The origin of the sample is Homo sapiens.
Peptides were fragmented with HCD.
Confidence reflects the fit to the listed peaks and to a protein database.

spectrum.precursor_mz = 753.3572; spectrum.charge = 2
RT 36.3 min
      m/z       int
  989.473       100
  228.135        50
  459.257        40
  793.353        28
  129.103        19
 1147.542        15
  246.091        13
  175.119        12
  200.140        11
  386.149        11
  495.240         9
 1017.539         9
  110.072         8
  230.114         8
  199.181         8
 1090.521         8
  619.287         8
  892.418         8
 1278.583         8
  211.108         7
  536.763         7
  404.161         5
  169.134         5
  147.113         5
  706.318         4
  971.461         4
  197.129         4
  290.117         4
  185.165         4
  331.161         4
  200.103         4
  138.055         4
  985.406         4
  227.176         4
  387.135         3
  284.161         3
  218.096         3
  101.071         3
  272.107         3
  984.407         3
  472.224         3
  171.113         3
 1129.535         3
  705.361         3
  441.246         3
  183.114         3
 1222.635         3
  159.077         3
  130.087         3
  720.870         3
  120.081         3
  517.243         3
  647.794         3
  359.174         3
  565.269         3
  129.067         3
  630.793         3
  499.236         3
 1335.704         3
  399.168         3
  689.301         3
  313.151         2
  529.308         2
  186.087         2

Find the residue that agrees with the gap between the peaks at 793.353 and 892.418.
The gap comes to 99.065. The residue that fits is valine (V), residue mass 99.068.

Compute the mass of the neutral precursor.
1504.700 Da, from (m/z − 1.00728) × 2.

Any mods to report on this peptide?
Yes. Present: carbamidomethylation on C10.

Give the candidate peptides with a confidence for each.
INMGTPVSSC[Carbamidomethyl]PGGTK - very high

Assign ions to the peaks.
m/z 129.10: y1-H2O
m/z 130.09: y1-NH3
m/z 147.11: y1
m/z 159.08: int GT
m/z 169.13: int PV-CO
m/z 197.13: int PV
m/z 200.14: a2
m/z 211.11: b2-NH3
m/z 218.10: int NM-CO
m/z 228.14: b2
m/z 246.09: int NM
m/z 272.11: int MGT-H2O
m/z 284.16: int PVS
m/z 290.12: int MGT
m/z 313.15: int PGGT
m/z 359.17: b3
m/z 399.17: b4-NH3
m/z 404.16: int NMGT
m/z 441.25: y5-H2O
m/z 459.26: y5
m/z 495.24: y10 2+
m/z 499.24: b5-H2O
m/z 517.24: b5
m/z 536.76: y11-H2O 2+
m/z 565.27: y12-H2O 2+
m/z 619.29: y6
m/z 630.79: y13-H2O 2+
m/z 706.32: y7
m/z 793.35: y8
m/z 892.42: y9
m/z 971.46: y10-H2O
m/z 989.47: y10
m/z 1090.52: y11
m/z 1129.54: y12-H2O
m/z 1147.54: y12
m/z 1278.58: y13

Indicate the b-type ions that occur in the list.
b2, b3 and b5.

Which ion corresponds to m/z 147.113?
The ion y1 accounts for m/z 147.113: the last residue (K), charge 1+.

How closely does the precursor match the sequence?
The computed m/z is 753.3580; the error is therefore -1.0 ppm.

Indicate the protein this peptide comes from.
GATOR2 complex protein MIOS (MIOS, Q9NXC5), residues 790 to 804.